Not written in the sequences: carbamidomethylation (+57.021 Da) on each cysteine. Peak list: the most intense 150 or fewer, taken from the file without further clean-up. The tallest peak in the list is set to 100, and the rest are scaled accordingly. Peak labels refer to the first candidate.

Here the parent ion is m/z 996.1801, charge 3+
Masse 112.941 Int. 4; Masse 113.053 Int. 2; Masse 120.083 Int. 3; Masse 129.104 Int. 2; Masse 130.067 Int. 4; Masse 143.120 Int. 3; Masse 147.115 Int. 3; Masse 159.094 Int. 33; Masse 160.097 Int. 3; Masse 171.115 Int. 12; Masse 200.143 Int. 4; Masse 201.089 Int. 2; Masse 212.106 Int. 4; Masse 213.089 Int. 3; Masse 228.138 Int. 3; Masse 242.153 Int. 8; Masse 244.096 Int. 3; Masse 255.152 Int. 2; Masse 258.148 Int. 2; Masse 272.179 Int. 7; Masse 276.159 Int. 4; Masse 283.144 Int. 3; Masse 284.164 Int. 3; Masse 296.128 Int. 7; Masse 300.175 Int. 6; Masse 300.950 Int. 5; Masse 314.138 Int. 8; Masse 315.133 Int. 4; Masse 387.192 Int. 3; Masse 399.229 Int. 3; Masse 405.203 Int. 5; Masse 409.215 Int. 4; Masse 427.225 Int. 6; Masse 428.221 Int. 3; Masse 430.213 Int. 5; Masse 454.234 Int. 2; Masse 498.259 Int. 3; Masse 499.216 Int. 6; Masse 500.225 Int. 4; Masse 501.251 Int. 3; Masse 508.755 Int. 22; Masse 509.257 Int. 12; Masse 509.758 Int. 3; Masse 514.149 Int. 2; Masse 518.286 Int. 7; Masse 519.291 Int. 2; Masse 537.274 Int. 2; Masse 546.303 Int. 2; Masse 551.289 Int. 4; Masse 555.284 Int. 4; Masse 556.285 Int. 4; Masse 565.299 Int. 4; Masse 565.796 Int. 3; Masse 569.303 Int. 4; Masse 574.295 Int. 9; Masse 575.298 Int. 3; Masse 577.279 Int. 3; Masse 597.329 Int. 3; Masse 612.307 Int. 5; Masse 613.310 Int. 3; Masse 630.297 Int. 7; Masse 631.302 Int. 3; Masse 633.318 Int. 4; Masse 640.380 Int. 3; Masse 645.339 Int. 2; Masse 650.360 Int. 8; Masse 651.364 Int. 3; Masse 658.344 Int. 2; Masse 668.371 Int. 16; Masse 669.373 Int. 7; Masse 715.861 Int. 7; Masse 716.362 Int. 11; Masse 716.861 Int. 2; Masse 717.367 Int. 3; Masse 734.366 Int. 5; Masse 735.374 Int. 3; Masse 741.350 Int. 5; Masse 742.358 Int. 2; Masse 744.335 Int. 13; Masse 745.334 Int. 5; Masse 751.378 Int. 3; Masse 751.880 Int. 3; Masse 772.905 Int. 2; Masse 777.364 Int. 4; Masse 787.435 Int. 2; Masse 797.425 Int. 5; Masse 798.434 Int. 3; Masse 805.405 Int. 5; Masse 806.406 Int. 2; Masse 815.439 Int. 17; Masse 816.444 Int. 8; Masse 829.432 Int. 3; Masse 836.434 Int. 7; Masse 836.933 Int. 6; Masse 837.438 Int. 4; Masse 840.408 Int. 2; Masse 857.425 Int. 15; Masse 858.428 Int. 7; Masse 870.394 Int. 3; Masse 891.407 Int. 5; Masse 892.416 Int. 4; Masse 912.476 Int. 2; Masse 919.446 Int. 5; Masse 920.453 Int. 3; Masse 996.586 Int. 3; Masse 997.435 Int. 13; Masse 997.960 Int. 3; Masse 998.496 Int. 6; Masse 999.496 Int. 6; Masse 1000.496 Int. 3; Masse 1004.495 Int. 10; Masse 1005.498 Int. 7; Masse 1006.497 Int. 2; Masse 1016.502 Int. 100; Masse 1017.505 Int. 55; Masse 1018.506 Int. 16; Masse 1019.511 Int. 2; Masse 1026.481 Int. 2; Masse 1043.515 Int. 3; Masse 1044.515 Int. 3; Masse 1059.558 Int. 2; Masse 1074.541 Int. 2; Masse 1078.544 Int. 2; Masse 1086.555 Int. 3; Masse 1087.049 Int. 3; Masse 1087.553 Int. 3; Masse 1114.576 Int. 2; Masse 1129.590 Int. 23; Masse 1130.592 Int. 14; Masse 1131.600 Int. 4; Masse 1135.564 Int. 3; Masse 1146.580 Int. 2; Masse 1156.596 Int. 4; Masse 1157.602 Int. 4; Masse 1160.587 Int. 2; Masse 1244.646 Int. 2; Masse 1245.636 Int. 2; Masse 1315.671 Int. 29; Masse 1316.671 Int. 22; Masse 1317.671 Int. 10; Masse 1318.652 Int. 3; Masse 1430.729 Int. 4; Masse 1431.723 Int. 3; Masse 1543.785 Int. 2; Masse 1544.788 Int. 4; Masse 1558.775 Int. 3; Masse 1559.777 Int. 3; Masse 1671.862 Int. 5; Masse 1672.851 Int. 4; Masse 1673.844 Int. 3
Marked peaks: 147.115 = y1 +K | 276.159 = y2 +E | 405.203 = y3 +E | 518.286 = y4 +I | 633.318 = y5 +D | 734.366 = y6 +T | 805.405 = y7 +A | 919.446 = y8 +N | 1016.502 = y9 +P | 508.755 = y9²⁺ | 1129.590 = y10 +L | 565.299 = y10²⁺ | 658.344 = y11²⁺ +W | 836.434 = y14²⁺ +ENI | 1086.555 = y19²⁺ | 171.115 = b2 +VA | 242.153 = b3 +A | 454.234 = b5 +PD | 555.284 = b6 +T | 668.371 = b7 +I | 815.439 = b8 +F | 1059.558 = b10 +PF | 1244.646 = b12 +GQ | 1315.671 = b13 +A | 1558.775 = b15 +EN | 1671.862 = b16 +I | 129.104 = y1-H2O | 258.148 = y2-H2O | 130.067 = y2-NH3²⁺ | 387.192 = y3-H2O | 716.362 = y6-H2O | 998.496 = y9-H2O | 537.274 = b6-H2O | 650.360 = b7-H2O | 797.425 = b8-H2O | 143.120 = a2 | 200.143 = int. NI-CO | 201.089 = int. AE | 212.106 = int. PN | 213.089 = int. PD | 228.138 = int. NI | 244.096 = int. EN | 272.179 = int. IW-CO | 283.144 = int. PNA | 296.128 = int. PDT-H2O | 300.175 = int. IW | 314.138 = int. PDT | 315.133 = int. AEN | 427.225 = int. PDTI | 428.221 = int. AENI | 430.213 = int. PFGQ | 501.251 = int. PFGQA | 574.295 = int. PDTIF | 612.307 = int. PNATDI | 630.297 = int. PFGQAE | 120.083 = Imm-F | 159.094 = Imm-W | 160.097 = Imm-W 13C | 509.257 = y9²⁺ 13C | 509.758 = y9²⁺ 13C2 | 519.291 = y4 13C | 565.796 = y10²⁺ 13C | 575.298 = int. PDTIF 13C | 613.310 = int. PNATDI 13C | 631.302 = int. PFGQAE 13C | 651.364 = b7-H2O 13C | 669.373 = b7 13C | 717.367 = y6-H2O 13C | 735.374 = y6 13C | 798.434 = b8-H2O 13C | 806.406 = y7 13C | 816.444 = b8 13C | 836.933 = y14²⁺ 13C | 837.438 = y14²⁺ 13C2 | 920.453 = y8 13C | 999.496 = y9-H2O 13C | 1000.496 = y9-H2O 13C2 | 1017.505 = y9 13C | 1018.506 = y9 13C2 | 1019.511 = y9 13C3 | 1087.049 = y19²⁺ 13C | 1087.553 = y19²⁺ 13C2 | 1130.592 = y10 13C | 1131.600 = y10 13C2 | 1316.671 = b13 13C | 1317.671 = b13 13C2 | 1559.777 = b15 13C | 1672.851 = b16 13C | 1673.844 = b16 13C2
Best hit: VAAPDTIFPFGQAENIWLPNATDIEEK
Confidence: very high
PTMs: none
Calculated mass: 2985.4760 Da
Error: +14.2 ppm
Explained intensity: 75%
Bond coverage: 21 of 26
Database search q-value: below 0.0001
From protein: Alpha-ketoacid dehydrogenase subunit beta (CKN69_11245, A0A2R8A1G3)
Protein's organism: Carnobacterium divergens
Residues the ladder does not order: V1-A2, P4-D5, P9-F10, G11-Q12, E14-N15

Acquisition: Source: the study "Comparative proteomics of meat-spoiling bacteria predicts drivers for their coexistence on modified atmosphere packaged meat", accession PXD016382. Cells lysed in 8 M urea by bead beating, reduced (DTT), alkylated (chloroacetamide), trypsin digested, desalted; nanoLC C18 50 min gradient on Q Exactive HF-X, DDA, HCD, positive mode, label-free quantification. Sample conditions: material: bacterial cells; medium: meat simulation medium; time: exponential growth phase. Enzyme: trypsin. Mass spectrometer Q Exactive HF-X, fragmentation HCD.